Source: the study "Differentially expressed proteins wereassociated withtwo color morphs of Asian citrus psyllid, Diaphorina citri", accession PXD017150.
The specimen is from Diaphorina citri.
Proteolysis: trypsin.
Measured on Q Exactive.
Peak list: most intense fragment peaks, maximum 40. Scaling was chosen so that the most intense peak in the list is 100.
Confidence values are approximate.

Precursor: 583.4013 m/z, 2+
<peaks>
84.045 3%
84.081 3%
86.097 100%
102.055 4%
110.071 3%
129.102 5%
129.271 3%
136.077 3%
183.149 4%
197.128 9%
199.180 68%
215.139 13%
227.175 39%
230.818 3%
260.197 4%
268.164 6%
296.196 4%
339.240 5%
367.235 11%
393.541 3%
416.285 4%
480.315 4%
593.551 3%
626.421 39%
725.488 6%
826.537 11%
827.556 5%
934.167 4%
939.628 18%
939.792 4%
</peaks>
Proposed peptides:
1. IIITVPLGVLK, high
Precursor mass error: +3.0 ppm
Matched intensity: 87%
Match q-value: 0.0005
Protein match: Uncharacterized protein LOC103511713 (LOC103511713, A0A3Q0IYB8)
Precursor neutral mass: 1164.788 Da
What each peak is:
* 84.081 = immonium K-17
* 86.097 = immonium L/I
* 129.102 = y1-18
* 197.128 = int. VP
* 199.180 = a2
* 215.139 = int. IT
* 227.175 = b2
* 260.197 = y2
* 268.164 = int. PLG
* 367.235 = int. VPLG
* 416.285 = y4
* 480.315 = int. PLGVL
* 626.421 = y6
* 725.488 = y7
* 826.537 = y8
* 939.628 = y9